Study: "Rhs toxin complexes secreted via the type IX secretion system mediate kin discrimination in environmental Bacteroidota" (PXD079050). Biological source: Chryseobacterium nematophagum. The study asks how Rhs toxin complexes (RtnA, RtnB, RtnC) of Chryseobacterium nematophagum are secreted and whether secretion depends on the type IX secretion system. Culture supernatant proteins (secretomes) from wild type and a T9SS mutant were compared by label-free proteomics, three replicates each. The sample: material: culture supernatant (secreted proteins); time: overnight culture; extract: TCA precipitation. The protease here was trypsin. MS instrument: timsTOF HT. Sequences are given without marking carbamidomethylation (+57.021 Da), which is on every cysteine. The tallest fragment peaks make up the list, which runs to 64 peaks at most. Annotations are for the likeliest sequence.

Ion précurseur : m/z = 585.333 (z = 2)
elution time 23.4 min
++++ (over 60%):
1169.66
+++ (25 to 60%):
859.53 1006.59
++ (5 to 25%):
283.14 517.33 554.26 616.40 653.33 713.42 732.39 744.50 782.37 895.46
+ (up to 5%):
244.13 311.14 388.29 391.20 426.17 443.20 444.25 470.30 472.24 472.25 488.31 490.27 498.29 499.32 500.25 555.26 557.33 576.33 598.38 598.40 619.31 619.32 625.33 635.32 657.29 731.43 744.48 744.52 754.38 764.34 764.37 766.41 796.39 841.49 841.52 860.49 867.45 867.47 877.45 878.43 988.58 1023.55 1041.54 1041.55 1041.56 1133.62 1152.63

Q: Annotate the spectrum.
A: 244.13 = internal DK, 283.14 = a2, 311.14 = b2, 388.29 = y3, 391.20 = internal FDK, 426.17 = b3, 470.30 = internal KVEI, 490.27 = internal FDKV, 499.32 = y4-H2O, 517.33 = y4, 554.26 = b4, 576.33 = prec-H2O²⁺, 598.40 = y5-H2O, 616.40 = y5, 625.33 = a5, 635.32 = b5-H2O, 653.33 = b5, 744.50 = y6, 764.37 = b6-H2O, 782.37 = b6, 841.52 = y7-H2O, 859.53 = y7, 867.47 = a7, 877.45 = b7-H2O, 878.43 = b7-NH3, 895.46 = b7, 988.58 = y8-H2O, 1006.59 = y8, 1023.55 = b8, 1169.66 = prec

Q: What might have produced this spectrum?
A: YFDKVEIKK (very strong)

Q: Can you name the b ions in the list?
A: b2, b3, b4, b5, b6, b7 and b8.

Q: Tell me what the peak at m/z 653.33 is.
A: The annotation at m/z 653.33 is b5, which stands for the first 5 residues (YFDKV), charge 1+.

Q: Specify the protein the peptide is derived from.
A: Uridine phosphorylase (D1631_10225, A0A3M7TG84), residues 47 to 55 (not unique: other genes encoding it, 1).